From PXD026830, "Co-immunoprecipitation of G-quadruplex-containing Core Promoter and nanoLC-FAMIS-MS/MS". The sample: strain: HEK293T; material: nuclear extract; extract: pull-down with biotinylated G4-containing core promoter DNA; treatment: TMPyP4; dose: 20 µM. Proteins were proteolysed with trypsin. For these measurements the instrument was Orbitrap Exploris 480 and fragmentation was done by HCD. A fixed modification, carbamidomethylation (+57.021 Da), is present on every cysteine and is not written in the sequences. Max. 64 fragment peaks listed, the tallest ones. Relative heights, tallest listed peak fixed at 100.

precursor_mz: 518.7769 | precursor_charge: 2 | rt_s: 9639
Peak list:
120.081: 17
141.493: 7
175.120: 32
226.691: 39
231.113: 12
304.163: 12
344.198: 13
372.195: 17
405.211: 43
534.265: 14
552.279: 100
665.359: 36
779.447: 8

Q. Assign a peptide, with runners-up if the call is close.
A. [Gln->pyro-Glu]-QFLLFTER 99%

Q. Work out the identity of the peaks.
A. 120.081 immonium F; 175.120 y1; 231.113 a2; 304.163 y2; 344.198 a3; 372.195 b3; 405.211 y3; 534.265 y4-H2O; 552.279 y4; 665.359 y5

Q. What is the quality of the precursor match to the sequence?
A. Using the theoretical m/z of 518.7767, one obtains an error of +0.3 ppm.

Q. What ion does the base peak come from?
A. m/z 552.279 = y4; the last 4 residues (FTER), charge 1+.